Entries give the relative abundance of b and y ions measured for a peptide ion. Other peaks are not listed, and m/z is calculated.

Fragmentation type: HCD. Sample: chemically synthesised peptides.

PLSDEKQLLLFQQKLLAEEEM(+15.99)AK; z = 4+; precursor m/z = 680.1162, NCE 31
- (790.903 | 100) [y13++]
- (847.445 | 88) [y14++]
- (836.440 | 81) [y21+++]
- (823.350 | 81) [y7]
- (936.434 | 61) [y8]
- (211.144 | 58) [b2]
- (456.245 | 47) [b8++]
- (512.787 | 44) [b9++]
- (903.987 | 43) [y15++]
- (752.313 | 39) [y6]
- (670.341 | 37) [b6]
- (413.203 | 33) [b4]
- (1049.518 | 32) [y9]
- (542.246 | 27) [b5]
- (874.135 | 27) [y22+++]
- (1024.558 | 26) [y17++]
- (1024.567 | 26) [b9]
- (623.271 | 26) [y5]
- (960.529 | 25) [y16++]
- (569.329 | 23) [b10++]
- (911.483 | 22) [b8]
- (717.369 | 21) [y12++]
- (891.512 | 18) [b15++]
- (798.399 | 17) [b7]
- (399.703 | 16) [b7++]
- (769.087 | 16) [y19+++]
- (594.677 | 15) [b15+++]
- (494.228 | 15) [y4]
- (365.185 | 14) [y3]
- (653.340 | 14) [y11++]
- (298.176 | 13) [b3]
- (147.113 | 12) [y1]
- (1177.613 | 12) [y10]
- (770.922 | 12) [b13++]
- (218.150 | 9) [y2]
- (834.970 | 9) [b14++]
- (1137.651 | 9) [b10]
- (706.893 | 9) [b12++]
- (642.864 | 9) [b11++]
- (807.430 | 7) [y20+++]
- (632.372 | 6) [b16+++]
- (726.073 | 5) [y18+++]
- (1305.672 | 4) [y11]
- (1284.720 | 4) [b11]
- (468.721 | 4) [y8++]
- (525.263 | 4) [y9++]
- (656.051 | 4) [b17+++]
- (948.054 | 4) [b16++]
- (565.299 | 3) [y14+++]
- (412.179 | 3) [y7++]
- (527.604 | 3) [y13+++]
- (983.572 | 3) [b17++]

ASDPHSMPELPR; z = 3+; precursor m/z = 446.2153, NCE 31
- (829.424 | 100) [y7]
- (611.351 | 95) [y5]
- (532.271 | 86) [y9++]
- (483.745 | 58) [y8++]
- (385.256 | 32) [y3]
- (742.392 | 30) [y6]
- (272.172 | 24) [y2]
- (306.179 | 23) [y5++]
- (159.076 | 20) [b2]
- (514.298 | 19) [y4]
- (175.119 | 19) [y1]
- (633.301 | 16) [y11++]
- (966.483 | 12) [y8]
- (726.288 | 6) [b7]
- (595.247 | 5) [b6]
- (298.127 | 3) [b6++]
- (952.383 | 3) [b9]
- (589.785 | 3) [y10++]
- (136.589 | 2) [y2++]

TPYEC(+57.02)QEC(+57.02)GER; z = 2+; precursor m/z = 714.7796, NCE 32
- (664.256 | 100) [y10++]
- (1067.388 | 87) [y8]
- (938.345 | 82) [y7]
- (1230.451 | 74) [y9]
- (778.315 | 28) [y6]
- (650.256 | 26) [y5]
- (521.214 | 23) [y4]
- (199.108 | 23) [b2]
- (362.171 | 18) [b3]
- (491.214 | 14) [b4]
- (1068.376 | 13) [b8]
- (615.729 | 12) [y9++]
- (361.183 | 12) [y3]
- (175.119 | 11) [y1]
- (469.676 | 8) [y7++]
- (1327.504 | 7) [y10]
- (779.303 | 5) [b6]
- (651.244 | 4) [b5]
- (908.345 | 3) [b7]
- (304.162 | 2) [y2]
- (534.198 | 2) [y8++]
- (1254.440 | 1) [b10]